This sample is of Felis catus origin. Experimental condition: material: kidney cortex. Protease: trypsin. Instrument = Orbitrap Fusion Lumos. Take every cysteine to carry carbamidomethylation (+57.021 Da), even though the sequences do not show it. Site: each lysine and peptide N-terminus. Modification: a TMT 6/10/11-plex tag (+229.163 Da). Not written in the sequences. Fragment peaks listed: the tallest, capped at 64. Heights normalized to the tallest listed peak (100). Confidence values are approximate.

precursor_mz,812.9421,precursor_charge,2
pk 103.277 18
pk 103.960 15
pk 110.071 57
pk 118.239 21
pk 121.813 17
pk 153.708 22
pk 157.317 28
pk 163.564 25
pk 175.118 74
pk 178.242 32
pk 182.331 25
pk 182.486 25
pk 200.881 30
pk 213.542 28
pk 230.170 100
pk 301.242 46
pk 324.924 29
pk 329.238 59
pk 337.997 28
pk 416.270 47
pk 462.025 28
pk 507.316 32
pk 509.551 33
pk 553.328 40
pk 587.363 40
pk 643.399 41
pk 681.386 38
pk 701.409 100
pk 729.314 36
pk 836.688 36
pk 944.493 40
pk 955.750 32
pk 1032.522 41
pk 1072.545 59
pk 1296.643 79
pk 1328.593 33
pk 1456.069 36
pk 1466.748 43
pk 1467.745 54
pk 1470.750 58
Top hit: VSHQAGDNWLIR (99%)
Molecular formula: C69[13C]4H114N21[15N]O20; Explained intensity: 48%; Order taken from the database: A5-D7, W9-I11
Fragment ions: 110.071 [H immonium], 175.118 [y1+], 230.170 [cleaved tag], 301.242 [a1+], 329.238 [b1+], 416.270 [b2+], 553.328 [b3+], 587.363 [y4+], 681.386 [b4+], 701.409 [y5+], 944.493 [y8+], 1072.545 [y9+], 1296.643 [y11+]